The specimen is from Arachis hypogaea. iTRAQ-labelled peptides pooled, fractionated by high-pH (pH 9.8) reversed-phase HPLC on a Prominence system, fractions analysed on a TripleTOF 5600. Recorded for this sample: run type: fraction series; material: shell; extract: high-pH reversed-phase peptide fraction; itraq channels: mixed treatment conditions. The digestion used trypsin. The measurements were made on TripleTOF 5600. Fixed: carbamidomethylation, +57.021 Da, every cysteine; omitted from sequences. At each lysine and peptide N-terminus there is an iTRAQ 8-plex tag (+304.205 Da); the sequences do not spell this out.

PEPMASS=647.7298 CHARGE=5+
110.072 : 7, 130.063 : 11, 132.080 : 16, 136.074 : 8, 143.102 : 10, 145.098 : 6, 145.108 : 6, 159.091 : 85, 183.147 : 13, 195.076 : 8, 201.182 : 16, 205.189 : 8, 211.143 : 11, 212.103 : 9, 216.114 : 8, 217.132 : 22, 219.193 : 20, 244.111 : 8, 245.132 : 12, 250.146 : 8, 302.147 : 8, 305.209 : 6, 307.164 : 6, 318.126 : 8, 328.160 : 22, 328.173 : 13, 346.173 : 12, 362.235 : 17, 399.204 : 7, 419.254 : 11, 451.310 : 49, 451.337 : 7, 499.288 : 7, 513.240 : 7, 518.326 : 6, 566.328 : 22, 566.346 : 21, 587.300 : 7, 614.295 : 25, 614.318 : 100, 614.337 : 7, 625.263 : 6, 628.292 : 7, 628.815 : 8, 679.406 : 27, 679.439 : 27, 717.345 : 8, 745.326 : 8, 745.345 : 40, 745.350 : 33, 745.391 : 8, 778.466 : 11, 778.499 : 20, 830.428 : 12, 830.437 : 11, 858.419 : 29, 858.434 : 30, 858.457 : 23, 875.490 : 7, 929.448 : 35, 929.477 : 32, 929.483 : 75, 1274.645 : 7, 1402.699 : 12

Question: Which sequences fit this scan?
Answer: GHDMLAPFTAGWQTTDVNPLVIDK
Certainty: 99%

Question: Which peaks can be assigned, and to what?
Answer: 451.31 -> y1, 566.35 -> y2, 679.44 -> y3, 778.50 -> y4, 362.24 -> b1, 499.29 -> b2, 250.15 -> b2²⁺, 614.32 -> b3, 745.35 -> b4, 858.43 -> b5, 929.48 -> b6, 587.30 -> b8²⁺, 1274.65 -> b9, 1402.70 -> b11, 628.82 -> b9-H2O²⁺, 830.44 -> a5, 183.15 -> internal PL-CO, 211.14 -> internal PL, 212.10 -> internal NP, 216.11 -> internal GW-CO, 217.13 -> internal ML-CO, 244.11 -> internal GW, 245.13 -> internal ML, 318.13 -> internal TTD, 328.16 -> internal PFT-H2O, 346.17 -> internal PFT, 110.07 -> Imm-H, 159.09 -> Imm-W, 305.21 -> cleaved tag

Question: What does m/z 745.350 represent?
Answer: That peak, m/z 745.350, is b4: the first 4 residues (GHDM), charge 1+.

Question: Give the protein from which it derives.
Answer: Uncharacterized protein (Ahy_B03g067675, A0A445A7Q0), residues 119 to 142 (shared; other genes: 1).

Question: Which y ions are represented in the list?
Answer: y1, y2, y3 and y4.